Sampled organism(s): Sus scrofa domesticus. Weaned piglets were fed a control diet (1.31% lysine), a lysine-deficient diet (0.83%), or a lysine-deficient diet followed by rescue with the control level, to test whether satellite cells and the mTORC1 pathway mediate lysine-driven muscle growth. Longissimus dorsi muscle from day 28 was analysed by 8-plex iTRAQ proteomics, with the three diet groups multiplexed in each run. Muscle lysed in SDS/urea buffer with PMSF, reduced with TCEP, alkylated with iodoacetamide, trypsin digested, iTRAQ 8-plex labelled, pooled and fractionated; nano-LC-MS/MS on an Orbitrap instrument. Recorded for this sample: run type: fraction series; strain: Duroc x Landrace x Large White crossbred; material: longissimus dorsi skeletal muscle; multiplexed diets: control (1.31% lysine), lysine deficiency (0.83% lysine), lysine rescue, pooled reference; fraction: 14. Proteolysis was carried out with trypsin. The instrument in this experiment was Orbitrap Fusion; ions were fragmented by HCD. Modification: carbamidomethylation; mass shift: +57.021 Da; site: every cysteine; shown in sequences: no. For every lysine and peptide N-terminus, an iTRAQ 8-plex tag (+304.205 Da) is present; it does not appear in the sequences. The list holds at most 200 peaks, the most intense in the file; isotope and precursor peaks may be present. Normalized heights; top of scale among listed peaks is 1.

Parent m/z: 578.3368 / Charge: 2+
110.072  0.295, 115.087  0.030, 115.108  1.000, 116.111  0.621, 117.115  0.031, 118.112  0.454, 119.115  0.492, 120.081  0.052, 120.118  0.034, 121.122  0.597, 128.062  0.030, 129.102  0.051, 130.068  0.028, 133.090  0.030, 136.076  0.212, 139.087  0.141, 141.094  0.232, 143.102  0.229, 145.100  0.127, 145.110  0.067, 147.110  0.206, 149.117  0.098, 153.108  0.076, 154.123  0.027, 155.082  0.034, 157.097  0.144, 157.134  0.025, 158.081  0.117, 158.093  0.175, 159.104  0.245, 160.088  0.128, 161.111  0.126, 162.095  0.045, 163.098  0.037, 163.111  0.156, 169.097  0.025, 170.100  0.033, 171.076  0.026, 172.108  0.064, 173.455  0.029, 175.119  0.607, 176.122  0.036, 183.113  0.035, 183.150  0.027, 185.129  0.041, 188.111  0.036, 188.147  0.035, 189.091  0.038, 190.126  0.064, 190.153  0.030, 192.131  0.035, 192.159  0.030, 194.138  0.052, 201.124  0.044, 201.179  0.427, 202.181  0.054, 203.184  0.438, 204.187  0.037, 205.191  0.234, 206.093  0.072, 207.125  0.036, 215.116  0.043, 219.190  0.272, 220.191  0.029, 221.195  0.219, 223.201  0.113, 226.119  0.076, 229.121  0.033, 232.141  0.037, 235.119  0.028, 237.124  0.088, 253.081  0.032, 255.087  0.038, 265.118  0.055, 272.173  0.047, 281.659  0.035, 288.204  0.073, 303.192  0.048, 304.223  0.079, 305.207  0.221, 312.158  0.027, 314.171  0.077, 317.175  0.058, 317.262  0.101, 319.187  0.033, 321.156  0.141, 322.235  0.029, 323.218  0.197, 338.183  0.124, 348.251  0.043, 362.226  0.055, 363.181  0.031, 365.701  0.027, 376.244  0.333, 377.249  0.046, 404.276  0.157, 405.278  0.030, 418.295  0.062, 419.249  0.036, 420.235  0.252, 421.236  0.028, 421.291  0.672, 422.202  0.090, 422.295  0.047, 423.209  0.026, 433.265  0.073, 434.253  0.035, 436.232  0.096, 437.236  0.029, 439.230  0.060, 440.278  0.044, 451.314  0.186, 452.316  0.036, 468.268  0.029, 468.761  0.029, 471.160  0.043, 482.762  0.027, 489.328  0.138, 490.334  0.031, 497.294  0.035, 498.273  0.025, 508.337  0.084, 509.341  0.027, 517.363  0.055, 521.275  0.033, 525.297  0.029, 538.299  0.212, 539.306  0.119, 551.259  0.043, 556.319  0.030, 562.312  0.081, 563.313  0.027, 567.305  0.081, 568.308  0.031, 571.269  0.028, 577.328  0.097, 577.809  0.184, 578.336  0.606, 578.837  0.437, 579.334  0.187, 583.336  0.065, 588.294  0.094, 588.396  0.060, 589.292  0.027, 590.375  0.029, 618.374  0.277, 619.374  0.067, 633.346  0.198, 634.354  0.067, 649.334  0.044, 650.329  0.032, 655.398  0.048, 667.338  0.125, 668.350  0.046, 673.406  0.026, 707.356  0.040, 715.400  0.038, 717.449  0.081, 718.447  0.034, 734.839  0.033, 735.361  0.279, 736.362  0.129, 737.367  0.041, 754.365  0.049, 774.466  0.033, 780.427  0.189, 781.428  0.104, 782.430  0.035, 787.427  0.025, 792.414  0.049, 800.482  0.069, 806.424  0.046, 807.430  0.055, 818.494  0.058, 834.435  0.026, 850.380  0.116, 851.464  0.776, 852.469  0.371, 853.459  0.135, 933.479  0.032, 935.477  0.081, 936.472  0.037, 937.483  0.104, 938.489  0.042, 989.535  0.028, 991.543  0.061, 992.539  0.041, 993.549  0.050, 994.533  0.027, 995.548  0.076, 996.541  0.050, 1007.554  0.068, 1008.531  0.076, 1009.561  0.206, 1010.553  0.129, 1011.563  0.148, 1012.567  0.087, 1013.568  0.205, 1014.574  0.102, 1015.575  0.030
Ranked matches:
#1 ALEVTYR [0.99]
Mods: only the fixed ones; Molecular formula: C45[13C]7H86N13[15N]O15; Intensity explained: 36%; Backbone bonds with an ion: 6 of 6; Observed mass: 1154.659 Da; Specificity: one end was not made by the enzyme
Matched peaks: tag reporter at 115.11, tag reporter at 116.11, tag reporter at 117.12, tag reporter at 118.11, tag reporter at 119.12, tag reporter at 120.12, tag reporter at 121.12, immonium Y at 136.08, y1-NH3 at 158.09, y1 at 175.12, y1 iso1 at 176.12, y2-NH3 at 321.16, y2 at 338.18, a1 at 348.25, b1 at 376.24, b1 iso1 at 377.25, y3-NH3 at 422.20, y3-NH3 iso1 at 423.21, y3 at 439.23, b2 at 489.33, b2 iso1 at 490.33, y4-NH3 at 521.28, y4 at 538.30, y4 iso1 at 539.31, parent++ at 578.34, parent++ iso1 at 578.84, parent++ iso2 at 579.33, a3 at 590.38, b3 at 618.37, b3 iso1 at 619.37, y5-H2O at 649.33, y5 at 667.34, b4 at 717.45, b4 iso1 at 718.45, y6 at 780.43, y6 iso1 at 781.43, y6 iso2 at 782.43, b5-H2O at 800.48, b5 at 818.49